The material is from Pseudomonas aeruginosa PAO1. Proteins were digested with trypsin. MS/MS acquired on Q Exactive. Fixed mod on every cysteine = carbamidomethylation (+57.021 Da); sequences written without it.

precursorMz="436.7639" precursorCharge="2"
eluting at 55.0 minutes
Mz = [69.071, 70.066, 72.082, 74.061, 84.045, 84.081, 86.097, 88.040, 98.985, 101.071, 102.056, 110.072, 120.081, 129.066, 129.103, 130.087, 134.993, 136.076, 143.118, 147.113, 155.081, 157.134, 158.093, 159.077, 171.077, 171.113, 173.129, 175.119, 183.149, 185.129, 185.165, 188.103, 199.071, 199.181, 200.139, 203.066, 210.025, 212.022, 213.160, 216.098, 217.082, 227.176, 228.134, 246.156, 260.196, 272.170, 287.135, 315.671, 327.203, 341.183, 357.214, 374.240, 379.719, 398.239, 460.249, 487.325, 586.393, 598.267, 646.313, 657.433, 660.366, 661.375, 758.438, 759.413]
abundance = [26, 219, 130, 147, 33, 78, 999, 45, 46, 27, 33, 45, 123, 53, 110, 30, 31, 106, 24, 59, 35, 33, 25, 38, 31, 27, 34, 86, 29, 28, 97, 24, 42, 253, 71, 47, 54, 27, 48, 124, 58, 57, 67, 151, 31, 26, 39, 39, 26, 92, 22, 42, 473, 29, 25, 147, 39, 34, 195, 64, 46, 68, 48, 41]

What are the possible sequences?
TNAVINIK (almost certain, 99%)

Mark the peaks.
72.082 (V immonium) | 74.061 (a1) | 84.081 (K-NH3 immonium) | 86.097 (L/I immonium) | 129.103 (y1-H2O) | 130.087 (y1-NH3) | 147.113 (y1) | 188.103 (a2) | 199.071 (b2-NH3) | 216.098 (b2) | 260.196 (y2) | 287.135 (b3) | 327.203 (internal VIN) | 357.214 (y3-NH3) | 374.240 (y3) | 398.239 (internal NAVI) | 487.325 (y4) | 586.393 (y5) | 657.433 (y6)